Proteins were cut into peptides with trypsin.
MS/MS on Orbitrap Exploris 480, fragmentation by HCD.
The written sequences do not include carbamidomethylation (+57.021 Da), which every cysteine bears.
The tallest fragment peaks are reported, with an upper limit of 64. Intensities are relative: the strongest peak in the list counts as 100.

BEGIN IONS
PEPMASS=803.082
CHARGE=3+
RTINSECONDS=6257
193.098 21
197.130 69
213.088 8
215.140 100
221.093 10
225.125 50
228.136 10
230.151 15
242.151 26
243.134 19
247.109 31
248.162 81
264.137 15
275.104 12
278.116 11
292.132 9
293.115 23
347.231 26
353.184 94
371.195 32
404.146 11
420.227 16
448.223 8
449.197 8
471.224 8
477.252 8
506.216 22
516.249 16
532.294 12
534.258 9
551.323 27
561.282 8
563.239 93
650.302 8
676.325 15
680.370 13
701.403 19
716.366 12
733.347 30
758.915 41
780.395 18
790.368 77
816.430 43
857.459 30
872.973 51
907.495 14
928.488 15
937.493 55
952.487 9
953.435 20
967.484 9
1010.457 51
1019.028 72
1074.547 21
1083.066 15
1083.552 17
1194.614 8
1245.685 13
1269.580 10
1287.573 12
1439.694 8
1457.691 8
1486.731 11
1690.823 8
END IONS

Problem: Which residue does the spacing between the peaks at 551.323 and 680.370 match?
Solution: The residue mass of glutamate (E) is 129.043, which matches the gap of 129.047.

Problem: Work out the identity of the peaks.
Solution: 215.140: a2; 353.184: b3-H2O; 248.162: y2; 1019.028: y17^2; 937.493: y16^2; 872.973: y15^2; 225.125: b2-H2O; 816.430: y14^2; 758.915: y13^2; 371.195: b3; 551.323: y5; 242.151: internal-LQ; 347.231: y3; 293.115: internal-YE; 1074.547: y18-NH3^2; 243.134: b2; 701.403: y12^2; 516.249: b4-H2O; 264.137: internal-QY-CO; 230.151: y2-H2O; 1083.066: y18^2; 928.488: y16-H2O^2; 907.495: y8; 1245.685: y11; 680.370: y6; 275.104: internal-YE-H2O; 228.136: internal-IN; 292.132: internal-QY; 534.258: b4

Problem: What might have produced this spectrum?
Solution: ELQYEIDDRPQINLEGFVTK, probability 99%